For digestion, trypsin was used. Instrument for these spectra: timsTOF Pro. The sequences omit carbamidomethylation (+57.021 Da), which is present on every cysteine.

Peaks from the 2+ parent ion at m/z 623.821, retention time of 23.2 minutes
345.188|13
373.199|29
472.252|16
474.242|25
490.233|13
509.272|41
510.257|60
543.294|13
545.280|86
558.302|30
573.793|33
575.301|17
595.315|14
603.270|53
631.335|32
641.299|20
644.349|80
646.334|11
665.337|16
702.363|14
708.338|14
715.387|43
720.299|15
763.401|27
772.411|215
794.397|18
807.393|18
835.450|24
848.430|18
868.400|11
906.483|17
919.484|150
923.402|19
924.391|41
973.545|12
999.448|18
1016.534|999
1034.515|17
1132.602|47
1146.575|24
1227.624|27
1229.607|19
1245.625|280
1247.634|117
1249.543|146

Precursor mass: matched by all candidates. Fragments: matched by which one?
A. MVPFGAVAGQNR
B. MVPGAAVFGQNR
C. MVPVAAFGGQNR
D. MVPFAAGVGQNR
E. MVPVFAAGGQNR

(A)
Matched b and y ion counts: 9 for A, 4 for B, 4 for C, 5 for D and 4 for E.

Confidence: high, 99%
Assignments: 474.24 -> y4; 545.28 -> y5; 644.35 -> y6; 715.39 -> y7; 772.41 -> y8; 919.48 -> y9; 1016.53 -> y10; 558.30 -> y11²⁺; 702.36 -> b7; 543.29 -> internal-PFGAVA